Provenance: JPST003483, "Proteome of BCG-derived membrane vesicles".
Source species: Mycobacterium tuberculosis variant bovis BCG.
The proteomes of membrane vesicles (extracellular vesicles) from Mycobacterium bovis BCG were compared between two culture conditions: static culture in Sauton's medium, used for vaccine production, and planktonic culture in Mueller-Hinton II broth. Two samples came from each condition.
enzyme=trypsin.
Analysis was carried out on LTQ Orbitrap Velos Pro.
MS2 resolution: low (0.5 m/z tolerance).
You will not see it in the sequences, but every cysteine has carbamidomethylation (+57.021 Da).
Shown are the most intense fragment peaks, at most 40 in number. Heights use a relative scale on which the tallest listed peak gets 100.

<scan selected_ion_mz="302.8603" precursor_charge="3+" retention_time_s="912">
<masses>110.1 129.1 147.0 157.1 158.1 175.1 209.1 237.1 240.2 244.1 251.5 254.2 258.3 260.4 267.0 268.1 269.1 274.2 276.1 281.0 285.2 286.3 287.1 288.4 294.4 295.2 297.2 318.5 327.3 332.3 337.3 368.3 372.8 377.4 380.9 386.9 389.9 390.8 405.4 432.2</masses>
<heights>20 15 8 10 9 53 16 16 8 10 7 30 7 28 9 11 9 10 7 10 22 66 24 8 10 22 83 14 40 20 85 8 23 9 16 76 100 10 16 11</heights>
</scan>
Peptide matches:
1) PRPGVRPK [fairly confident]
PTMs: none | Formula: C40H71N15O9 | Precursor mass error: +3.5 ppm | Share of listed intensity explained: 23% | Bond coverage: 4 of 7 | Protein: Membrane protein insertase YidC (yidC, P9WIT5) | Protein positions: 355-362 | Cleavage: one end was not made by the enzyme | Residues the ladder does not order: P3-R6
Peak identities: 147.0 y1; 244.1 y2; 254.2 b2 or b5^2; 297.2 precursor-H2O^3; 327.3 y6^2; 332.3 b6^2; 380.9 b7^2; 405.4 y7^2